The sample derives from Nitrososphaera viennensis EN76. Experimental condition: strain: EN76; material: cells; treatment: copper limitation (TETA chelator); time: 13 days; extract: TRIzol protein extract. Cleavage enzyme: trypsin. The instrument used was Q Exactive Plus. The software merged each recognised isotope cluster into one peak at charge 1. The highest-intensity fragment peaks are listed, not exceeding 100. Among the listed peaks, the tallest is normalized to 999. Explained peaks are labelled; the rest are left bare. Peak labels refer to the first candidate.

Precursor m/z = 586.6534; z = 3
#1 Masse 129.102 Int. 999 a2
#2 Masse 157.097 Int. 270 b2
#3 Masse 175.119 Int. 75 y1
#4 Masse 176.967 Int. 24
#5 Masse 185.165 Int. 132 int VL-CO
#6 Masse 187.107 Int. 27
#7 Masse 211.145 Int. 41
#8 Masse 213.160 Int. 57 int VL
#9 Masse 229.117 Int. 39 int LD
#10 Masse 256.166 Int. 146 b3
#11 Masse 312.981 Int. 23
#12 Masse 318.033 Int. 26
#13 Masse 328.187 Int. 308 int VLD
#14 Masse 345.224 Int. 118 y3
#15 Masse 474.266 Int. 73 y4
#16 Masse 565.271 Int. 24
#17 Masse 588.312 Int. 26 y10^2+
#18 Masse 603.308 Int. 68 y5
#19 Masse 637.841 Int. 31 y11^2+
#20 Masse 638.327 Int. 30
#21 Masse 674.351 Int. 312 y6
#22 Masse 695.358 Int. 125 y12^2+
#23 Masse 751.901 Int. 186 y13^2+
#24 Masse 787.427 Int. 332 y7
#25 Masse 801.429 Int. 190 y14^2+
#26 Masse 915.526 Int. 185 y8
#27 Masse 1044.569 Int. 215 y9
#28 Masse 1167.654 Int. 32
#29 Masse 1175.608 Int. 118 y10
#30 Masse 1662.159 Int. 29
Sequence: GVVLDVMEKLAEEGIR
Confidence: firm
Alternatives: -
PTMs: none; Elemental formula: C76H132N20O25S; Calculated monoisotopic mass: 1756.9393 Da; Precursor error: -0.5 ppm; Backbone bonds with an ion: 13 of 15; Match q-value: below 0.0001; Protein: 2-oxoacid oxidoreductase (ferredoxin) (NVIE_029480, A0A060HUY1); Organism: Nitrososphaera viennensis; Measured neutral mass: 1756.938 Da; Residues the ladder does not order: G1-V2, G14-I15